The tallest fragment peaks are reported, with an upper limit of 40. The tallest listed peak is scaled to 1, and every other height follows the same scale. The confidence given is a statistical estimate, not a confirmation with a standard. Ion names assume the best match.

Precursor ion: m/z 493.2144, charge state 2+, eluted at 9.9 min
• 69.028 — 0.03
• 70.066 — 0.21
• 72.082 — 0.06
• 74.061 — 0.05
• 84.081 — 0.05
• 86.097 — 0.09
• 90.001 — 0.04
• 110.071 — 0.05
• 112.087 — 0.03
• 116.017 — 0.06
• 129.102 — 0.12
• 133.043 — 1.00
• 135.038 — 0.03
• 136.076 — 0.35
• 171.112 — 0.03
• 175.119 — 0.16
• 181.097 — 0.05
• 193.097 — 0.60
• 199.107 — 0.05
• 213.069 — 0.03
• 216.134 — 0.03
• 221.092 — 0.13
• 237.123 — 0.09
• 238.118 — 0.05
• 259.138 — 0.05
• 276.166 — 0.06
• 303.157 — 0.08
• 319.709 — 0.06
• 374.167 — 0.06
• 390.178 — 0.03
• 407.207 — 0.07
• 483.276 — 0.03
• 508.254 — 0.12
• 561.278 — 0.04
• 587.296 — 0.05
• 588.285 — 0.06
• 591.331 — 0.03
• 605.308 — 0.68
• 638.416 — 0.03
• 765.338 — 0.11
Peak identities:
133.043 immonium C(cam)
605.308 y5
193.097 a2
136.076 immonium Y
70.066 immonium P
175.119 y1
221.092 b2
508.254 y4
765.338 y6
303.157 y5(2+)
407.207 y3
374.167 y6-H2O(2+)
276.166 y2
588.285 y5-NH3
199.107 int(PT)
259.138 y2-NH3
181.097 int(PT-H2O)
74.061 immonium T
587.296 y5-H2O
112.087 immonium R-NH3
171.112 int(PT-CO)
390.178 y3-NH3
Peptide call: GYC(+57.02)PTMTR, almost certain
Precursor mass error: -1.5 ppm | Observed mass: 984.414 Da

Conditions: The origin of the sample is Homo sapiens. Formulations dissolved in 50 mM TEAB, reduced with DTT, alkylated with iodoacetamide, trypsin-digested overnight; LC-MS/MS on a Q Exactive. Digested with trypsin. MS instrument: Q Exactive | fragmentation: HCD.